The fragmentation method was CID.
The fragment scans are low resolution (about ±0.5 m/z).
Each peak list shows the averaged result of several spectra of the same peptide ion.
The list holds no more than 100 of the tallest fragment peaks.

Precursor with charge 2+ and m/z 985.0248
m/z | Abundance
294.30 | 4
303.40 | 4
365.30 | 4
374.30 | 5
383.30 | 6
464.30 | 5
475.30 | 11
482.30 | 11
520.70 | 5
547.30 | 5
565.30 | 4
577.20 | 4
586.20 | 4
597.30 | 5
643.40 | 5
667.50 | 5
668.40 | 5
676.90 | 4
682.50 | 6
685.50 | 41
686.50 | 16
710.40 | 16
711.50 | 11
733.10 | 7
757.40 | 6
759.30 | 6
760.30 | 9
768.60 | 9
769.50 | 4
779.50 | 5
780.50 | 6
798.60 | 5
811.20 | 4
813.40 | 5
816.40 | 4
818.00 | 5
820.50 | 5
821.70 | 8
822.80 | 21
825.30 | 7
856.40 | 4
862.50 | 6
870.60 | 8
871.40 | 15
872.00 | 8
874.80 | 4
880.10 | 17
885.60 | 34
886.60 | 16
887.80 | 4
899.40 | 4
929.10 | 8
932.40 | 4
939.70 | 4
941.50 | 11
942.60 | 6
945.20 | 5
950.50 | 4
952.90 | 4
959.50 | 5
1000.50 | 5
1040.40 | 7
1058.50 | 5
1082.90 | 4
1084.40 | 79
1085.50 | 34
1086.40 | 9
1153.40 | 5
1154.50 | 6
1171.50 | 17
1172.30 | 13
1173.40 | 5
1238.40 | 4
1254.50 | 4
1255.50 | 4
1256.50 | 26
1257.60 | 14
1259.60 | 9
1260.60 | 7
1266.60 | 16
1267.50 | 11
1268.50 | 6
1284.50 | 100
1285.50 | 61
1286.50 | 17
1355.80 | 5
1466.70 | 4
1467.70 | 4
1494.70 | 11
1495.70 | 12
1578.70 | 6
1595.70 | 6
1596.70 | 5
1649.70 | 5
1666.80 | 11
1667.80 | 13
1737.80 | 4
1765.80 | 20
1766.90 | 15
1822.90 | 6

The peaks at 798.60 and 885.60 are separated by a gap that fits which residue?
The difference is 87.00, which corresponds to serine (S), residue mass 87.03.

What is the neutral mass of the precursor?
First m/z − 1.00728, then × 2: 1968.035 Da.

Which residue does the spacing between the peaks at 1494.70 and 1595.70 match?
Subtraction gives 101.00, which matches the residue mass of threonine (T) (101.05).

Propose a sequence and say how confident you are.
LPDRVEC[+57.0215]VDSLPLTAVGK
Confidence in the match: confident

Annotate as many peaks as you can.
y4+ 374.30 | b4-H2O+ 464.30 | y5+ 475.30 | b4+ 482.30 | y7-H2O+ 667.50 | y7+ 685.50 | y7+ 13C 686.50 | b6+ 710.40 | y8-H2O+ 780.50 | y8+ 798.60 | y15++ 822.80 | b7+ 870.60 | y16++ 880.10 | y9+ 885.60 | y9+ 13C 886.60 | a8+ 941.50 | y10+ 1000.50 | b9+ 1084.40 | b9+ 13C 1085.50 | b10-H2O+ 1153.40 | b10-NH3+ 1154.50 | b10+ 1171.50 | b10+ 13C 1172.30 | a11+ 1256.50 | y12+ 1259.60 | y12+ 13C 1260.60 | b11-H2O+ 1266.60 | b11-H2O+ 13C 1267.50 | b11+ 1284.50 | b11+ 13C 1285.50 | a13+ 1466.70 | b13+ 1494.70 | b13+ 13C 1495.70 | b14-NH3+ 1578.70 | b14+ 1595.70 | b14+ 13C 1596.70 | b15-NH3+ 1649.70 | b15+ 1666.80 | b15+ 13C 1667.80 | b16+ 1765.80 | b16+ 13C 1766.90 | b17+ 1822.90

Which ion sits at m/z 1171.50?
Peak m/z 1171.50 -> b10+: the first 10 residues (LPDRVECVDS), charge 1+.

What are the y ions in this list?
y4, y5, y7, y8, y9, y10, y12, y15 and y16.

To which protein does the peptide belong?
Enterobactin synthase component E (entE, P10378), residues 503 to 520.